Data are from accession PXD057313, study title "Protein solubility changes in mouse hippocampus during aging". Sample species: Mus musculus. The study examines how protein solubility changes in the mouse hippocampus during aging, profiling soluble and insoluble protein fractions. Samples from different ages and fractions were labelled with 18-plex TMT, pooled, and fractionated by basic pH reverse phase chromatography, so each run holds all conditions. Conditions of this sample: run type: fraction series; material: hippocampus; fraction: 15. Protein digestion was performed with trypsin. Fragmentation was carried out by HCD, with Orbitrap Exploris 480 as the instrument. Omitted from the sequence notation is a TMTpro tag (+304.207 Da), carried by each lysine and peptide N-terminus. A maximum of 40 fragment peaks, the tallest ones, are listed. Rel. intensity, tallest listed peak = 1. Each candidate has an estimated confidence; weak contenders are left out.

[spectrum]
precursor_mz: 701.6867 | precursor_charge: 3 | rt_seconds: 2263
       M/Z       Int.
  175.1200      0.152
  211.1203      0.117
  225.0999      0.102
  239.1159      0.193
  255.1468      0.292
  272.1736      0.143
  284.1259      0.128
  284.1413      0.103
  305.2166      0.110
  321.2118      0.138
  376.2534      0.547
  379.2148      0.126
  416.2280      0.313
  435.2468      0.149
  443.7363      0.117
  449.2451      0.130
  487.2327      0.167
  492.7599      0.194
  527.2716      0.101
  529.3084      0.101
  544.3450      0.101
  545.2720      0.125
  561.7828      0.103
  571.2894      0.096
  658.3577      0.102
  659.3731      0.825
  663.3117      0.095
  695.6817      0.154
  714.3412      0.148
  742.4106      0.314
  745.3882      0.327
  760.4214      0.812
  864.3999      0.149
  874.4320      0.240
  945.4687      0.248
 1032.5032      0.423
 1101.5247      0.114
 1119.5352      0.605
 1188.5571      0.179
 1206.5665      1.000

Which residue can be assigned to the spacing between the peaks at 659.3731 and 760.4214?
It works out to 101.0483, which fits threonine (T) (residue mass 101.0477).

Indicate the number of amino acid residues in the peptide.
Peptide length = 18 residues.

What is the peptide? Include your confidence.
APADTHSSSAESIEGSPR
Probability: 99%
Alternatives: n/a

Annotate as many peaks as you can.
y1 at 175.1200 | int(TH-CO) at 211.1203 | int(HS) at 225.0999 | int(TH) at 239.1159 | y2-NH3 at 255.1468 | y2 at 272.1736 | int(PAD) at 284.1259 | cleaved tag at 305.2166 | b1 at 376.2534 | y4 at 416.2280 | b6^2 at 449.2451 | b7^2 at 492.7599 | b8-H2O^2 at 527.2716 | b3 at 544.3450 | y5 at 545.2720 | y6 at 658.3577 | b4 at 659.3731 | y13-H2O^2 at 663.3117 | prec-H2O^3 at 695.6817 | b12-H2O^2 at 714.3412 | b5-H2O at 742.4106 | y7 at 745.3882 | b5 at 760.4214 | y17^2 at 864.3999 | y8 at 874.4320 | y9 at 945.4687 | y10 at 1032.5032 | y11-H2O at 1101.5247 | y11 at 1119.5352 | y12-H2O at 1188.5571 | y12 at 1206.5665

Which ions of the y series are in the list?
y1, y2, y4, y5, y6, y7, y8, y9, y10, y11, y12 and y17.